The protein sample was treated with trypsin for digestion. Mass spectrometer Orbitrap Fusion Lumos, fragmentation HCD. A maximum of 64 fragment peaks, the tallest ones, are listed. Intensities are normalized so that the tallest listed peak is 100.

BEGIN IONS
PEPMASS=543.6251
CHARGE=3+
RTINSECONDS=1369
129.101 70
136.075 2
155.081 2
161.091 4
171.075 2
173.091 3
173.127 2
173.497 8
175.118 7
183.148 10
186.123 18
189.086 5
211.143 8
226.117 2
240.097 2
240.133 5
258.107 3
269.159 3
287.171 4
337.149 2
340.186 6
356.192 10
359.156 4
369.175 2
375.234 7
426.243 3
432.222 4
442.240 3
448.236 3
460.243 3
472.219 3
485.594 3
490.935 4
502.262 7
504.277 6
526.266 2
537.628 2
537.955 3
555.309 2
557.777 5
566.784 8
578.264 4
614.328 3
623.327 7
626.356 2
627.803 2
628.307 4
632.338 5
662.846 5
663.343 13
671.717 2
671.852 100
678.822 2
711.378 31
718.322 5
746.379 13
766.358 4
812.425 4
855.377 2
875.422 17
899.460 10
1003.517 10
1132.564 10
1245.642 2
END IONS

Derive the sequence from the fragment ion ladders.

The neutral mass calculated from the precursor m/z 543.6251 and charge 3+ is 1627.853 Da.

The y series goes from the C-terminus, and its starting value is water plus a proton (19.018):
y1 175.118: +156.100 = R
y3 375.234: +200.116 = a gap (could be L/I + S, or T + V, in either order)
y4 504.277: +129.043 = E
y5 632.338: +128.061 = Q
y6 746.379: +114.041 = N
y7 875.422: +129.043 = E
y8 1003.517: +128.095 = K
y9 1132.564: +129.047 = E
y10 1245.642: +113.078 = L/I
What is left from the last y ion to MH+: 383.22 = a gap (residues unknown)

b ions read from the N-terminal end; the starting point is a proton (1.007):
b? 287.171: +286.164 = a gap (residues unknown)
b? 626.356: +339.185 = a gap (residues unknown)

The complement of y 1245.642 lies 97.06 from b 287.171: P

Together the steps give (286.164 Da)PLEKENQE(200.116 Da)R, with each open stretch written as its mass. L = Leu or Ile.

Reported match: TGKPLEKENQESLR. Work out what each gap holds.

Gap 286.164 -> TGK (286.164)
Gap 200.116 -> SL (200.116)
Calculated mass 1627.853 Da; observed 1627.853 Da.

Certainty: confident
Annotation:
175.118,y1
375.234,y3
504.277,y4
632.338,y5
746.379,y6
875.422,y7
1003.517,y8
502.262,y8 2+
1132.564,y9
566.784,y9 2+
1245.642,y10
623.327,y10 2+
671.852,y11 2+
448.236,y11 3+
490.935,y12 3+
287.171,b3
626.356,b6
614.328,y5-H2O
557.777,y9-H2O 2+
662.846,y11-H2O 2+
663.343,y11-NH3 2+
269.159,b3-H2O
537.955,precursor-NH3 3+
183.148,internal PL-CO
186.123,internal GK
211.143,internal PL
240.097,internal QE-H2O
258.107,internal QE
340.186,internal PLE
Likely interfering peptide: STSTPTSPGPR (2+, m/z 544.27): b2 189.086, y4 426.243, y7 711.378, y8 812.425, y9 899.460